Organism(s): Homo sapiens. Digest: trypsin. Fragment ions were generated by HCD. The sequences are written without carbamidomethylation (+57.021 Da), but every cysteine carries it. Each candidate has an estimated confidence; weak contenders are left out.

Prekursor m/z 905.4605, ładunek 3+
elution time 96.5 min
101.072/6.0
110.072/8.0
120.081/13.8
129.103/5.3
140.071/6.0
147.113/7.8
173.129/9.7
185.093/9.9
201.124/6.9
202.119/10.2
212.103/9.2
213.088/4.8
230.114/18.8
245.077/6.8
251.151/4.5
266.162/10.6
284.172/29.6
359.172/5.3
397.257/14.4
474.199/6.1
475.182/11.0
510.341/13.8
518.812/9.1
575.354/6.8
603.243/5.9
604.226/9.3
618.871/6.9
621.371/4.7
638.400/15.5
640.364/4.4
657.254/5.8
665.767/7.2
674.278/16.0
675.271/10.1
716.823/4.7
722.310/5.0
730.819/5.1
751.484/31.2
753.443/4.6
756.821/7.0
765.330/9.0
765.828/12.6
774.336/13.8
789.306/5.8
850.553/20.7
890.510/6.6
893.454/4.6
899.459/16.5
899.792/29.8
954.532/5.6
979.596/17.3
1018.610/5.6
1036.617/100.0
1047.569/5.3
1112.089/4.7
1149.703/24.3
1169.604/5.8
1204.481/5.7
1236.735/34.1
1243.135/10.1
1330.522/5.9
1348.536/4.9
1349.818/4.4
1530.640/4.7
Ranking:
1. QTFDEADKNGDGSLSIGEVLQLLHK | 99%
Modifications: none
Chemical formula: C117H188N32O42
Theoretical neutral mass: 2713.3559 Da
Precursor mass error: +1.4 ppm
Matched intensity: 85%
Cleavages seen: 17 of 24
Protein: 1-phosphatidylinositol 4,5-bisphosphate phosphodiesterase eta-2 (PLCH2, O75038)
Position in protein: 176-200
Neutral mass: 2713.360 Da
Residues the ladder does not order: Q1-T2, A6-D7, K8-S13
Ions assigned: a1 101.072, imm. H 110.072, imm. F 120.081, y1-H2O 129.103, y1 147.113, int. SL-CO 173.129, int. SL 201.124, a2 202.119, b2-H2O 212.103, b2-NH3 213.088, b2 230.114, int. DE 245.077, int. LH 251.151, y2-H2O 266.162, y2 284.172, b3-H2O 359.172, y3 397.257, b4-H2O 474.199, b4-NH3 475.182, y4 510.341, y9++ 518.812, y10++ 575.354, b5-H2O 603.243, b5-NH3 604.226, y11++ 618.871, y5-NH3 621.371, y5 638.400, b6-H2O 674.278, b14-H2O++ 730.819, y6 751.484, b15-H2O++ 774.336, b7-H2O 789.306, y7 850.553, prec-H2O+++ 899.459, prec-NH3+++ 899.792, y18++ 954.532, y8 979.596, y9-H2O 1018.610, y9 1036.617, y20++ 1047.569, y21++ 1112.089, y10 1149.703, y22++ 1169.604, b11-NH3 1204.481, y11 1236.735, y23++ 1243.135, b13-NH3 1348.536, y12 1349.818